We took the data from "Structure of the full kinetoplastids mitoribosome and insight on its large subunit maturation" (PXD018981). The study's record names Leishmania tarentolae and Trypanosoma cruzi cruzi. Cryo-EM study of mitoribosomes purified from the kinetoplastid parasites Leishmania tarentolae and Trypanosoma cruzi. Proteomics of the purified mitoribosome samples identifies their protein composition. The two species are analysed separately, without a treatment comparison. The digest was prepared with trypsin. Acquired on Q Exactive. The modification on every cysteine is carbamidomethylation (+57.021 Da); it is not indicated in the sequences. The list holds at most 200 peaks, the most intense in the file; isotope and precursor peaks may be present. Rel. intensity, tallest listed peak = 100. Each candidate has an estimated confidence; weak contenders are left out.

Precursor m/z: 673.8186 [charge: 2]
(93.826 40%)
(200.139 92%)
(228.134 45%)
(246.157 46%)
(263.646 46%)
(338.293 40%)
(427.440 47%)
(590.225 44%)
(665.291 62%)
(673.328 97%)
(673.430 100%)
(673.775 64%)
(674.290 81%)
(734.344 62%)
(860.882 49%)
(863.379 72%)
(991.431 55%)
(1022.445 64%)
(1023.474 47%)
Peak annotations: y2 +AR = 246.157, y8 = 734.344, y9 +E = 863.379, y10 +Q = 991.431, b2 +NI = 228.134, a2 = 200.139, p-17^2 = 665.291
Proposed peptides:
#1 NIQQEAASSGDAR, 0.90
Modified residues: none; Elemental formula: C52H87N19O23; Calculated monoisotopic mass: 1345.6222 Da; Intensity explained: 38%; Bonds covered: 5 of 12; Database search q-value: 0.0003; Neutral mass: 1345.623 Da